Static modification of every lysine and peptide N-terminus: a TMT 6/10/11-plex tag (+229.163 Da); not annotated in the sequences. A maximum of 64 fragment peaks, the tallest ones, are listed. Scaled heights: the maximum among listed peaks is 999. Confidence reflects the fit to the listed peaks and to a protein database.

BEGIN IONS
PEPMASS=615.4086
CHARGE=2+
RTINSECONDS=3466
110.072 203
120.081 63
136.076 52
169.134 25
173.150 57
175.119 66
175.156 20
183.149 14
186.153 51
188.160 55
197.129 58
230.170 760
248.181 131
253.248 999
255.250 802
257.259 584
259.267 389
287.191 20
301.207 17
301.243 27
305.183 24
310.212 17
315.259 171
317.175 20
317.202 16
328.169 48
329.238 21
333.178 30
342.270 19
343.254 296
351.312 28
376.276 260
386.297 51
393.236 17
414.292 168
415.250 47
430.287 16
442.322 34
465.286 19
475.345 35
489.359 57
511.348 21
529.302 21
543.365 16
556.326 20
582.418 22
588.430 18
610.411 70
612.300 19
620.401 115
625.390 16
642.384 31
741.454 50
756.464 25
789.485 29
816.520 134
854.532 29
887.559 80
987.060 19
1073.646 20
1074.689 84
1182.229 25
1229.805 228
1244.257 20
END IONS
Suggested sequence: LAPVMIK (very strong, 99%)
Modified residues: only the fixed ones; Precursor error: +3.5 ppm; Explained intensity: 37%; Bond coverage: 6 of 6; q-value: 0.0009; Neutral mass: 1228.803 Da; Stretches of unproven order: none
Peak identities:
ion	m/z
cleaved tag	230.170
b1	343.254
y1	376.276
prec	1229.805
a1	315.259
b2	414.292
y5	816.520
y3	620.401
y6	887.559
b4	610.411
y2	489.359
a2	386.297
b5	741.454
internal PVM	328.169
b6	854.532
a4	582.418
b3	511.348

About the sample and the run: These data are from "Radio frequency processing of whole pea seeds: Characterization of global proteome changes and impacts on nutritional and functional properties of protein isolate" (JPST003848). Sample: Lathyrus oleraceus subsp. oleraceus. Experimental condition: material: seed protein isolate. Proteolytic enzyme: trypsin. MS used: Q Exactive.